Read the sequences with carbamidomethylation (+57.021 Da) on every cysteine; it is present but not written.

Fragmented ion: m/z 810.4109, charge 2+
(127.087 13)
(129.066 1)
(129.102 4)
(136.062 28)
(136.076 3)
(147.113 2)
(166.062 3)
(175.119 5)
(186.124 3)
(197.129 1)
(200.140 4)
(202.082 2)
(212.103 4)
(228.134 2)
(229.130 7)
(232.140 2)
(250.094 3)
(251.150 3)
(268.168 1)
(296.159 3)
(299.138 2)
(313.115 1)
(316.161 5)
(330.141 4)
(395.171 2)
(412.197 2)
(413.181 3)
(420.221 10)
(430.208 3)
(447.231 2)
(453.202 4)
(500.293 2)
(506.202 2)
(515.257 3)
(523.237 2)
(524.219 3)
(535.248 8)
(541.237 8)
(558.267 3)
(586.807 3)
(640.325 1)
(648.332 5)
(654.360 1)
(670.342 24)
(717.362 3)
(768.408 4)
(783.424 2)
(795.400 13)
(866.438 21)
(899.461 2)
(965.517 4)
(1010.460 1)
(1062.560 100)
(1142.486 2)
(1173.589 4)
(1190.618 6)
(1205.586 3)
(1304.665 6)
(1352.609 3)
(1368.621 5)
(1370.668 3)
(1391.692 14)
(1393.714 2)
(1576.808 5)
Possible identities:
  GK(+43.01)SNQPVAFIDSTGR	favoured, 70%
  (+43.01)-GKSNQPVAFIDSTGR	outside chance, 15%
Precursor neutral mass: 1618.807 Da
Interpreted peaks, assuming the first: 1062.560 [y10]; 866.438 [y8]; 1391.692 [y13]; 795.400 [y7]; 420.221 [y4]; 535.248 [y5]; 541.237 [b5-NH3]; 229.130 [b2]; 1190.618 [y11]; 1304.665 [y12]; 648.332 [y6]; 316.161 [b3]; 175.119 [y1]; 212.103 [b2-NH3]; 1173.589 [y11-NH3]; 330.141 [internal SNQ]; 1370.668 [b13-H2O]; 586.807 [y11-H2O++]; 558.267 [b5]; 430.208 [b4]; 413.181 [b4-NH3]; 202.082 [internal SN]; 232.140 [y2]; 412.197 [b4-H2O]; 299.138 [b3-NH3]; 197.129 [internal PV]; 268.168 [internal PVA]

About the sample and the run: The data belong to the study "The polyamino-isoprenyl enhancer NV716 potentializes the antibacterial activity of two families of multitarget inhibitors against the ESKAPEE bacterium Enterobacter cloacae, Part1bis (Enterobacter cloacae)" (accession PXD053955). Organism of origin: Enterobacter cloacae. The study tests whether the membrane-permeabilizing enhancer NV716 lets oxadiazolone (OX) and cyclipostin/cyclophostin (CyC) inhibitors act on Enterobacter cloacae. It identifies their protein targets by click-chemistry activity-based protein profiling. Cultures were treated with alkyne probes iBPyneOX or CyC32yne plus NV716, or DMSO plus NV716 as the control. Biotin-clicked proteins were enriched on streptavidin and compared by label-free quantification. The enzyme used for digestion was trypsin. What were the spectra measured on? Q Exactive Plus. Charge deconvolution was applied to those fragments whose charge was readable.